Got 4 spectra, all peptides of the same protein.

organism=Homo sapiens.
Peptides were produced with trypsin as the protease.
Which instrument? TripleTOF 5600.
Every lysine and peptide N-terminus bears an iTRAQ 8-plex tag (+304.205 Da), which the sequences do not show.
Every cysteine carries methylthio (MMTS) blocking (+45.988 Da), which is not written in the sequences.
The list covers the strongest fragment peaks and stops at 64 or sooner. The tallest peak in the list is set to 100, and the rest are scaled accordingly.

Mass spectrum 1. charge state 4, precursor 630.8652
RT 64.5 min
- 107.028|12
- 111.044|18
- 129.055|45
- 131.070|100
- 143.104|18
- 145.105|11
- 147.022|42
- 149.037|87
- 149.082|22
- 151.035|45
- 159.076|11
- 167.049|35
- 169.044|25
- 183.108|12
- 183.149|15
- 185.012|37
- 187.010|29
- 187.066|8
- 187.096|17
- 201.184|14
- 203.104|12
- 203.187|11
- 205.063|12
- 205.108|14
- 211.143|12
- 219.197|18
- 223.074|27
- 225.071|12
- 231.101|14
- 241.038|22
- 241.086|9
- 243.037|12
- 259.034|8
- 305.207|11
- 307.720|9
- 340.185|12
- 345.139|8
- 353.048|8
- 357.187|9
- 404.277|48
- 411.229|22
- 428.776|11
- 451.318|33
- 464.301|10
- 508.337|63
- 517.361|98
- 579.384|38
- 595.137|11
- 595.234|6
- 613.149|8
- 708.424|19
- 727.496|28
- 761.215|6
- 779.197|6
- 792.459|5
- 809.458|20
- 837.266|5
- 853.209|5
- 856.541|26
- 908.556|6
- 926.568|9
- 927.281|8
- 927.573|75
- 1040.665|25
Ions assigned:
- y1 +K, 451.318
- y2 +G, 508.337
- y3 +A, 579.384
- y4 +E, 708.424
- y5 +T, 809.458
- b1 +V, 404.277
- b2 +L, 517.361
- b4 +PL, 727.496
- b5 +E, 856.541
- b6 +A, 927.573
- b7 +L, 1040.665
- internal PLE, 340.185
- internal TDAG, 345.139
Likeliest peptide: VLPLEALVTDAGEVTEAGK - 0.99

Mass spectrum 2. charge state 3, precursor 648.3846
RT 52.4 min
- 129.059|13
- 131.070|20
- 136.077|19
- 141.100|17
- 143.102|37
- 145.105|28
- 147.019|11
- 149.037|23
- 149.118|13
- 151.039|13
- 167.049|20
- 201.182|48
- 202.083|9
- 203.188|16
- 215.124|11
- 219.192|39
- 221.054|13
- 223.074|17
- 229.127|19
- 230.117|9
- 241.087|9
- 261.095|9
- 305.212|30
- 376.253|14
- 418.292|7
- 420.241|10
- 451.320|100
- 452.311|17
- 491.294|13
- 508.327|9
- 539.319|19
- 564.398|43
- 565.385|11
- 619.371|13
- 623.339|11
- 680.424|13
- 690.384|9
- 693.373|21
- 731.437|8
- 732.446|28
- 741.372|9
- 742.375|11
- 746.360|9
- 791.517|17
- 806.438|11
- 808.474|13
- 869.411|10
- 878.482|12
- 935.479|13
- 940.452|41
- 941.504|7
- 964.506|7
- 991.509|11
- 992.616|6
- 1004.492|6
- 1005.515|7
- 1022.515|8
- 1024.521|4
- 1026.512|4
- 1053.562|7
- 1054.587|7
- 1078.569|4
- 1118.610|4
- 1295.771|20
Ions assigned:
- y1 +K, 451.320
- y2 +L, 564.398
- y4 +NL, 791.517
- b1 +A, 376.253
- b2 +Y, 539.319
- b4 +SD, 741.372
- b6 +QA, 940.452
- b7 +I, 1053.562
- Y immonium, 136.077
- whole tag, 305.212
Likeliest peptide: AYSDQAIVNLLK - 0.99

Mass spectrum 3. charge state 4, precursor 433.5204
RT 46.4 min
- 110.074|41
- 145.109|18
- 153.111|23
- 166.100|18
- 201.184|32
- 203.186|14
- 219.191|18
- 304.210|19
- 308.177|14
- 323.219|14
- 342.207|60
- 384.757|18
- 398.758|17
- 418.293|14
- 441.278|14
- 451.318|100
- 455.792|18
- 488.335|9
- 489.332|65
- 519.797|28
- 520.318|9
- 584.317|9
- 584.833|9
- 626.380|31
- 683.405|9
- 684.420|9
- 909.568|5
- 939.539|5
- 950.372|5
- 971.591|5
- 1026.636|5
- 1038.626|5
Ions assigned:
- y1 +K, 451.318
- b1 +L, 418.293
- b2 +A, 489.332
- b3 +H, 626.380
- b4 +G, 683.405
- b4++, 342.207
- b5++ +L, 398.758
- b6 +L, 909.568
- b7 +E, 1038.626
- H immonium, 110.074
Likeliest peptide: LAHGLLEELK - 0.99

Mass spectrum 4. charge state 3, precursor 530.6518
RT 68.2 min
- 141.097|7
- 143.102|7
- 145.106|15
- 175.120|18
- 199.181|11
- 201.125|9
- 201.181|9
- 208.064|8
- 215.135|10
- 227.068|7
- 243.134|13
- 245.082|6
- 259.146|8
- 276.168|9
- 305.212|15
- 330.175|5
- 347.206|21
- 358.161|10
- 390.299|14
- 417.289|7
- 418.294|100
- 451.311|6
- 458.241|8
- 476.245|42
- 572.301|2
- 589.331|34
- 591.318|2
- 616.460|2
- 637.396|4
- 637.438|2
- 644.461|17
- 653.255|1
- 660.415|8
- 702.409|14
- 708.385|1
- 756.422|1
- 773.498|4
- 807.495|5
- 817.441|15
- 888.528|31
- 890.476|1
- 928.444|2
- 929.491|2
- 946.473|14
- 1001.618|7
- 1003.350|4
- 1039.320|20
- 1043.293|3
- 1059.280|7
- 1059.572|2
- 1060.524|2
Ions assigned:
- y1 +R, 175.120
- y2 +T, 276.168
- y3 +A, 347.206
- y4 +E, 476.245
- y5 +L, 589.331
- y6 +L, 702.409
- y7 +D, 817.441
- y8 +E, 946.473
- y9 +I, 1059.572
- b1 +I, 418.294
- b3 +II, 644.461
- b4 +E, 773.498
- b5 +D, 888.528
- b6 +L, 1001.618
- y3-NH3, 330.175
- y4-H2O, 458.241
- y5-NH3, 572.301
- a1, 390.299
- a3, 616.460
- internal IE, 243.134
- internal IED, 358.161
- whole tag, 305.212
Likeliest peptide: IIIEDLLEATR - 0.99

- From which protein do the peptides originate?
  Stalled ribosome sensor GCN1 (GCN1, Q92616).